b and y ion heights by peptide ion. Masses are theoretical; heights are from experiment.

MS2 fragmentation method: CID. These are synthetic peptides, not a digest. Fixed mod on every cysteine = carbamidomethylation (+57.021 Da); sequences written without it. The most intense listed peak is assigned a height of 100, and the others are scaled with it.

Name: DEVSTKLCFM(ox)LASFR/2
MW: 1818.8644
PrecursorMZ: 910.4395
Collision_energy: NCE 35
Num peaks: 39
322.187 10 y2
344.145 15 b3
387.206 2 b7 2+
409.219 33 y3
431.177 6 b4
444.226 4 y7 2+
467.221 4 b8 2+
480.257 25 y4
524.241 6 y8 2+
532.225 6 b5
580.783 8 y9 2+
593.341 27 y5
614.273 19 b10 2+
644.831 12 y10 2+
660.320 19 b6
670.815 8 b11 2+
695.354 35 y11 2+
706.333 23 b12 2+
738.871 38 y12 2+
740.376 35 y6
749.849 8 b13 2+
773.404 44 b7
788.405 67 y13 2+
823.384 27 b14 2+
852.926 50 y14 2+
887.444 69 y7
933.435 15 b8
1047.475 100 y8
1080.503 8 b9
1160.559 96 y9
1227.538 6 b10
1288.654 35 y10
1340.622 4 b11
1389.702 12 y11
1411.660 12 b12
1476.734 15 y12
1498.692 2 b13
1575.802 2 y13
1645.760 15 b14

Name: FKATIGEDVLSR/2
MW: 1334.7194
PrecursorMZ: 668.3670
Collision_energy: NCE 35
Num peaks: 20
262.151 2 y2
276.171 18 b2
347.208 8 b3
375.235 3 y3
448.255 6 b4
474.303 16 y4
561.340 25 b5
589.330 10 y5
594.833 19 y11 2+
618.361 4 b6
718.373 9 y6
747.404 4 b7
775.394 100 y7
862.430 10 b8
888.479 31 y8
961.499 3 b9
989.526 47 y9
1060.563 90 y10
1074.583 3 b10
1161.615 2 b11

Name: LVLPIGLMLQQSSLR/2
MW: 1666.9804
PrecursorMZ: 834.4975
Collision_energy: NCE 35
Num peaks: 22
326.244 1 b3
375.235 3 y3
462.267 5 y4
536.381 1 b5
590.326 6 y5
593.402 3 b6
671.879 100 y12 2+
706.486 4 b7
718.384 10 y6
728.421 42 y13 2+
837.527 3 b8
950.611 5 b9
962.509 14 y8
1075.593 5 y9
1078.669 3 b10
1132.614 15 y10
1206.728 3 b11
1245.698 2 y11
1293.760 3 b12
1342.751 17 y12
1455.835 1 y13
1493.876 1 b14

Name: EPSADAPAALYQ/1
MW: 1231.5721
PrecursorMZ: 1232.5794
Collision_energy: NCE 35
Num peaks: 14
423.224 1 y3
494.261 3 y4
571.236 2 b6
662.351 100 y6
668.289 3 b7
733.388 26 y7
739.326 6 b8
810.363 19 b9
848.415 4 y8
919.452 5 y9
923.447 58 b10
1006.484 6 y10
1086.510 87 b11
1103.537 2 y11

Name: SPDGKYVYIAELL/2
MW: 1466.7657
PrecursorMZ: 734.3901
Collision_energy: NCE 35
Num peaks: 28
245.186 6 y2
300.119 2 b3
357.140 2 b4
374.229 2 y3
445.266 5 y4
455.719 1 b8 2+
485.235 7 b5
512.261 3 b9 2+
547.779 8 b10 2+
556.324 3 y9 2+
558.350 6 y5
584.834 2 y10 2+
612.301 56 b11 2+
642.348 3 y11 2+
648.299 6 b6
668.843 100 b12 2+
690.874 8 y12 2+
721.413 8 y6
747.367 15 b7
820.482 3 y7
910.430 14 b8
983.545 1 y8
1023.515 33 b9
1094.552 14 b10
1111.640 2 y9
1168.661 2 y10
1223.594 29 b11
1336.678 2 b12

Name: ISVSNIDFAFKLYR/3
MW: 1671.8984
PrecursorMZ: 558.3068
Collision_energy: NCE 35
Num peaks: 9
201.123 6 b2
472.771 4 y7 2+
530.285 7 y8 2+
586.827 4 y9 2+
643.848 7 y10 2+
687.364 53 y11 2+
729.378 1 b7
736.898 100 y12 2+
780.414 58 y13 2+

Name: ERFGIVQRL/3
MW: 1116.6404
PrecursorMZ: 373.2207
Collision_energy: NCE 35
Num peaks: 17
132.102 2 y1
208.634 6 y3 2+
217.113 1 b3 2+
245.624 4 b4 2+
258.169 60 y4 2+
288.203 33 y2
302.166 14 b5 2+
314.711 2 y5 2+
343.221 60 y6 2+
351.700 36 b6 2+
415.730 3 b7 2+
416.262 100 y3
490.241 6 b4
493.780 4 b8 2+
515.330 52 y4
603.325 24 b5
702.393 1 b6